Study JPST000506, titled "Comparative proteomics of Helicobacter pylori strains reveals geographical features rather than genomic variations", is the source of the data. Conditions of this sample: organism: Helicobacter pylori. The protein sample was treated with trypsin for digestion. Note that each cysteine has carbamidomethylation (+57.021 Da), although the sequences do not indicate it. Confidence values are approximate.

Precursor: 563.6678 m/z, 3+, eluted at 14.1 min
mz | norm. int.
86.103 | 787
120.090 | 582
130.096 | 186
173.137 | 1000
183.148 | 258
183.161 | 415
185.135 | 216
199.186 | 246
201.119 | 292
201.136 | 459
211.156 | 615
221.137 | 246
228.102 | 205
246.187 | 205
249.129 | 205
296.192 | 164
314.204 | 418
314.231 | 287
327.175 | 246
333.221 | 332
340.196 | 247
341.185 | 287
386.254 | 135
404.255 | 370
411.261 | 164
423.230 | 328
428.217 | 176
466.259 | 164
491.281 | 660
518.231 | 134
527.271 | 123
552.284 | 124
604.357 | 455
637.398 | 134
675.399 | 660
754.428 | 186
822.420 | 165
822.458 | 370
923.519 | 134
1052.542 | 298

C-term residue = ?
K = lysine.

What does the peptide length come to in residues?
16 residues.

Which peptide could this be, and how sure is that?
1. SIIIPLETFALSASVK: secure

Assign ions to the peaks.
246.187 (y2), 333.221 (y3), 404.255 (y4), 491.281 (y5), 604.357 (y6), 675.399 (y7), 822.458 (y8), 923.519 (y9), 1052.542 (y10), 201.119 (b2), 314.204 (b3), 386.254 (y4-H2O), 296.192 (b3-H2O)

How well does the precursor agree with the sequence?
The theoretical value, m/z 563.6660, yields a relative error of +3.3 ppm.

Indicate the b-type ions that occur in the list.
b2 and b3.